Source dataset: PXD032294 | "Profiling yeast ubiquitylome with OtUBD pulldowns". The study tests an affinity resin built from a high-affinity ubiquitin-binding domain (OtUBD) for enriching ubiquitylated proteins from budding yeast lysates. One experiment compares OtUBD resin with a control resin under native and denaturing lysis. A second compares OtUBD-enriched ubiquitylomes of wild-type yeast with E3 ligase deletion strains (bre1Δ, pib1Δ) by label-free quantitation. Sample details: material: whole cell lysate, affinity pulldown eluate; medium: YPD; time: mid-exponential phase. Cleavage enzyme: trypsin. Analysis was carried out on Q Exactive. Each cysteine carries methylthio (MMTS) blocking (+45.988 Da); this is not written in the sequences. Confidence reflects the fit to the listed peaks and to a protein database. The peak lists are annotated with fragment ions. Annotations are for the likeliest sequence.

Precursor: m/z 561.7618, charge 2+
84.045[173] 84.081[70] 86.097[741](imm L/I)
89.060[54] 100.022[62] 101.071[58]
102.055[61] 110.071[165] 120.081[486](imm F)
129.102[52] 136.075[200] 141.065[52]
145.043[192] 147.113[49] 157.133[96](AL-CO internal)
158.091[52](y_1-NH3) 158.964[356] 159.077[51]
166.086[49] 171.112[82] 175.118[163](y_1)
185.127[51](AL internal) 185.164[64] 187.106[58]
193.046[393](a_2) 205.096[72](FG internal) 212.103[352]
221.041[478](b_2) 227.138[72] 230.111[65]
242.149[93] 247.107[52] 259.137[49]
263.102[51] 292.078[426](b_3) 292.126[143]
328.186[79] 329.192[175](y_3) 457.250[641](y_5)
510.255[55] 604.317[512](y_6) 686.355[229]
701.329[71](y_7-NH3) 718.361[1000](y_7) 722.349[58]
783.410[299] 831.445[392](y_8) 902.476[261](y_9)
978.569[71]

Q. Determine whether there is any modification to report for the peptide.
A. No, none.

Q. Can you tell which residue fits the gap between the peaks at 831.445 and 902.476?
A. Peak-to-peak difference 71.031; matches alanine (A), residue mass 71.037.

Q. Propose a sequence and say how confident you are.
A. ACALNFGAGPR
How sure: near certain, 99%